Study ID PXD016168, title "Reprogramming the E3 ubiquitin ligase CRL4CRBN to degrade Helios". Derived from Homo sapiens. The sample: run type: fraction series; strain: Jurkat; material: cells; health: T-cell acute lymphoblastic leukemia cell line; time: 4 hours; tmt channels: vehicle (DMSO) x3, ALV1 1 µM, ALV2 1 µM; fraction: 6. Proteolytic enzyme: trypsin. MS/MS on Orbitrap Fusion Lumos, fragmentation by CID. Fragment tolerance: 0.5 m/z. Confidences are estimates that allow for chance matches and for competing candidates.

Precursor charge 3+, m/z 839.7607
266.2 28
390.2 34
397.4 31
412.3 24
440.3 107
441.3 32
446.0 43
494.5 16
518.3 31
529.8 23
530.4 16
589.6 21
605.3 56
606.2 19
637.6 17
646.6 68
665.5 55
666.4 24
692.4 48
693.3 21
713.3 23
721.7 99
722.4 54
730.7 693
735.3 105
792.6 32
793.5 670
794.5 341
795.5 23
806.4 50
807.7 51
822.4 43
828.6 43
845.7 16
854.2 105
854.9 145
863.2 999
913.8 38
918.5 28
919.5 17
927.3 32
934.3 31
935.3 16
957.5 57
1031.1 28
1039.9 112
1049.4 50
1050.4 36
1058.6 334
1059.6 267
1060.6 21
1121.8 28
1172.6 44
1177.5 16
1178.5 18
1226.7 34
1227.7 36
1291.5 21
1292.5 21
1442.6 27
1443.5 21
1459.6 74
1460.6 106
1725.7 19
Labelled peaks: 390.2 -> y3 +NTR, 518.3 -> y4 +Q, 605.3 -> y5 +S, 692.4 -> y6 +S, 806.4 -> y7 +N, 934.3 -> y8 +Q, 1049.4 -> y9 +D, 1177.5 -> y10 +Q, 589.6 -> y10^2, 1291.5 -> y11 +N, 1459.6 -> y13 +PA, 730.7 -> y13^2, 863.2 -> y16^2 +PPA, 1039.9 -> y19^2 +PQQ, 440.3 -> b2 +[TMT6plex]-PL, 665.5 -> b4 +PQ, 793.5 -> b5 +Q, 1058.6 -> b8 +PPA, 1226.7 -> b10 +PA, 735.3 -> b12^2 +NQ, 792.6 -> b13^2 +D, 1121.8 -> b19^2, 412.3 -> a2, 721.7 -> y13-H2O^2 or y13-NH3^2, 854.2 -> y16-H2O^2 or y16-NH3^2, 441.3 -> b2 13C, 606.2 -> y5 13C, 666.4 -> b4 13C, 693.3 -> y6 13C, 794.5 -> b5 13C, 935.3 -> y8 13C, 1050.4 -> y9 13C, 1059.6 -> b8 13C, 1292.5 -> y11 13C
Match: [TMT6plex]-PLPQQPPAPANQDQNSSQNTR - 99%
Mods: a TMT 6/10/11-plex tag on the N-terminus
Formula: C102[13C]4H170N33[15N]O37
Error: +1.3 ppm
Matched intensity: 80%
Backbone bonds with an ion: 14 of 20
Source protein: B-cell CLL/lymphoma 9 protein (BCL9, O00512)